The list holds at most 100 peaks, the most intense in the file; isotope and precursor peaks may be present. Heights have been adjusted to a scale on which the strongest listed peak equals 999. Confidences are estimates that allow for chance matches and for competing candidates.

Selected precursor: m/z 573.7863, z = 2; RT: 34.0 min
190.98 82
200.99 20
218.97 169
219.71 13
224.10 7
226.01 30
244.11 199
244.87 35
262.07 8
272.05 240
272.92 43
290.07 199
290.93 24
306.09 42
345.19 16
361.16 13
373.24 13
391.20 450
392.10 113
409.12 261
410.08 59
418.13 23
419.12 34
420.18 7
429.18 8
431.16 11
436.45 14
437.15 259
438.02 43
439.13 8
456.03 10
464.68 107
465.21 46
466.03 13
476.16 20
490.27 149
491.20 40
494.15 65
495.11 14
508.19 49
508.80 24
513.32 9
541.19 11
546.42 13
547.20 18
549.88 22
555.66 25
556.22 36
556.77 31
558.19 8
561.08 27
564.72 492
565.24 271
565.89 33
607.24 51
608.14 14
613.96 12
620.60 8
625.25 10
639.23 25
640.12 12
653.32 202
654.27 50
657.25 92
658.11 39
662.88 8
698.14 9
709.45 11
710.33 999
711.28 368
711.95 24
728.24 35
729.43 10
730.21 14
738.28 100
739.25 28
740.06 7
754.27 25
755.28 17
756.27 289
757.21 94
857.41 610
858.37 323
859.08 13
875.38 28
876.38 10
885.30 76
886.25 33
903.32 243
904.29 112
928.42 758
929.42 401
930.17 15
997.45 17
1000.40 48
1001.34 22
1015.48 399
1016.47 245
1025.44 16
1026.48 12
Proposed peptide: MSAFGYVFPK, 0.99
Modifications: none | Theoretical neutral mass: 1145.5580 Da | Intensity explained: 87% | Cleavages seen: 9 of 9 | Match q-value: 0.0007 | Protein match: Apolipoprotein B-100 (APOB, P04114) | Measured neutral mass: 1145.558 Da | Cleavage: one end was not made by the enzyme
Annotated peaks:
ion	m/z
y6	710.33
y8	928.42
y7	857.41
precursor-H2O²⁺	564.72
y3	391.20
y8 isotope	929.42
y9	1015.48
y6 isotope	711.28
y7 isotope	858.37
b7	756.27
a4	409.12
b4	437.15
y9 isotope	1016.47
b8	903.32
b3-H2O	272.05
y5	653.32
b3	290.07
y2	244.11
b2	218.97
y4	490.27
y3 isotope	392.10
b8 isotope	904.29
y8²⁺	464.68
b7-H2O	738.28
b7 isotope	757.21
b6	657.25
a2	190.98
b8-H2O	885.30
b5	494.15
y5 isotope	654.27
y9²⁺	508.19
b9	1000.40
b4 isotope	438.02
y4 isotope	491.20
b6 isotope	658.11
b4-H2O	419.12
b8-H2O isotope	886.25
y2-H2O	226.01
b7-H2O isotope	739.25
a8	875.38
b6-H2O	639.23
b9 isotope	1001.34
b5 isotope	495.11
b6-H2O isotope	640.12
b4-H2O isotope	420.18

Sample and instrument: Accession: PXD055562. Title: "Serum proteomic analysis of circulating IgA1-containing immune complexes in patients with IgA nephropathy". Derived from Homo sapiens. The sample: material: blood serum; extract: IgA1 immune complex fraction. The proteins had been digested by trypsin. Spectra from LTQ Orbitrap Velos. Fragments were measured at unit resolution, so match them within 0.5 m/z.